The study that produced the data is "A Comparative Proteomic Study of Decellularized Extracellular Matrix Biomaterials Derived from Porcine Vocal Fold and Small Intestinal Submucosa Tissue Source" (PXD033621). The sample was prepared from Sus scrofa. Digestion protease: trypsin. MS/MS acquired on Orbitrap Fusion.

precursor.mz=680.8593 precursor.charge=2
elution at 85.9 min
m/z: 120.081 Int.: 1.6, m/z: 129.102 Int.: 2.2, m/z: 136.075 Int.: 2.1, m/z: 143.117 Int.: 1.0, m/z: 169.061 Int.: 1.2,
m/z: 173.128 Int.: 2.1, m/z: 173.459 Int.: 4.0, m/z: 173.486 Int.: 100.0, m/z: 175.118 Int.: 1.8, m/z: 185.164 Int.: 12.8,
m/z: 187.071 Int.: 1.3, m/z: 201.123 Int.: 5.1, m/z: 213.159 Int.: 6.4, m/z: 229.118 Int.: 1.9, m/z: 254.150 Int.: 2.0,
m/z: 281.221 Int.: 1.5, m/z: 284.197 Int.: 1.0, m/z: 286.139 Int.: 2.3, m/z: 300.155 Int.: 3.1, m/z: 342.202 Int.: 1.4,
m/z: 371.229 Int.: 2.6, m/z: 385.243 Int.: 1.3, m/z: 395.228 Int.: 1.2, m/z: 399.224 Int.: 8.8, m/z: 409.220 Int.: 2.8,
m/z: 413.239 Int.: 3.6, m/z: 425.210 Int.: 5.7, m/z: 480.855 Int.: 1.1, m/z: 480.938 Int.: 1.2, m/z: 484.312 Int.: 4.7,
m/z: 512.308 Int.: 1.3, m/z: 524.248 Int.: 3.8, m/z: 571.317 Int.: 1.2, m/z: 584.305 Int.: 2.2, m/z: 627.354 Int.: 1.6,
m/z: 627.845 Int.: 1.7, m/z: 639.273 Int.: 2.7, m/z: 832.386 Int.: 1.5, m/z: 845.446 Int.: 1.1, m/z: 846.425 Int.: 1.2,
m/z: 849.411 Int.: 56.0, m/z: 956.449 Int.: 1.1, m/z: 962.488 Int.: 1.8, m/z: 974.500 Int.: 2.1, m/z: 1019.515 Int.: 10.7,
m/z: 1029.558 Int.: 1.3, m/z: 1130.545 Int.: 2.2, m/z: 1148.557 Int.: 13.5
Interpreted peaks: 175.12 -> y1, 409.22 -> y3, 524.25 -> y4, 639.27 -> y5, 849.41 -> y7, 425.21 -> y7²⁺, 962.49 -> y8, 1019.52 -> y9, 1148.56 -> y10, 213.16 -> b2, 342.20 -> b3, 399.22 -> b4, 512.31 -> b5, 832.39 -> y7-NH3, 1130.55 -> y10-H2O, 185.16 -> a2, 371.23 -> a4, 484.31 -> a5, 169.06 -> internal EG-H2O, 187.07 -> internal EG, 201.12 -> internal VE-CO, 229.12 -> internal VE, 286.14 -> internal VEG, 300.16 -> internal EGL, 120.08 -> imm. F
Best match: IVEGLPIN[Deamidated]DFSR (prob. 99%)
Modified residues: deamidation on N8; Molecular formula: C61H97N15O20; Mass error: +0.5 ppm; Intensity explained: 53%; Bonds covered: 8 of 11; Neutral mass: 1359.704 Da; Order not shown by the fragments: I1-V2, P6-I7, F10-S11